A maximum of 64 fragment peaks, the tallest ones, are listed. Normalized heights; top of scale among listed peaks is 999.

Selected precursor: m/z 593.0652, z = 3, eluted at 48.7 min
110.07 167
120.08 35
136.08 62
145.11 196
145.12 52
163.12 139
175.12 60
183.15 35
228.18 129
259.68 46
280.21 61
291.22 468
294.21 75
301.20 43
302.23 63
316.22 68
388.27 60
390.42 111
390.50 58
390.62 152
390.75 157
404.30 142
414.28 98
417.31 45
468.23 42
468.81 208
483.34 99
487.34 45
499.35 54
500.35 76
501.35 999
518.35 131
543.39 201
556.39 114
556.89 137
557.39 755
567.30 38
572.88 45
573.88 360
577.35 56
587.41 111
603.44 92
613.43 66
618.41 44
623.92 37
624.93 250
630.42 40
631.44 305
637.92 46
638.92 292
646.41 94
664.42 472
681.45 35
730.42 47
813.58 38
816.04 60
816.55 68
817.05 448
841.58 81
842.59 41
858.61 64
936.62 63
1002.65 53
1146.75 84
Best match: [iTRAQ4plex]-K[iTRAQ4plex]TIPIK[iTRAQ4plex]YPLK[iTRAQ4plex] (confidence 0.99)
Mods: an iTRAQ 4-plex tag on the N-terminus, an iTRAQ 4-plex tag on K1, an iTRAQ 4-plex tag on K6 and an iTRAQ 4-plex tag on K10; Molecular formula: C75[13C]12H149N17[15N]4O17; Calculated monoisotopic mass: 1776.1724 Da; Mass error: +0.8 ppm; Bonds covered: 8 of 9; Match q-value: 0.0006; Protein's organism: Homo sapiens; Order not shown by the fragments: P4-I5
Ions assigned: immonium Y at 136.08; whole tag at 145.11; b(2)^2 at 259.68; y(1) at 291.22; b(3)^2 at 316.22; y(2) at 404.30; b(1) at 417.31; y(5)^2 at 468.81; y(3)-H2O at 483.34; b(2)-H2O at 500.35; y(3) at 501.35; b(2) at 518.35; b(6)^2 at 557.39; y(7)^2 at 573.88; a(3) at 603.44; b(3)-H2O at 613.43; y(8)^2 at 630.42; b(3) at 631.44; b(7)^2 at 638.92; y(4)-H2O at 646.41; y(4) at 664.42; a(5) at 813.58; b(5) at 841.58; y(5) at 936.62; y(7) at 1146.75

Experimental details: Origin (species): Homo sapiens. Conditions of this sample: strain: HCT116; material: cells; health: colorectal cancer; itraq mix: metastatic clone (116, 117) vs non-metastatic parent clone (114, 115). Digestion: trypsin. Spectra were acquired on LTQ Orbitrap Velos.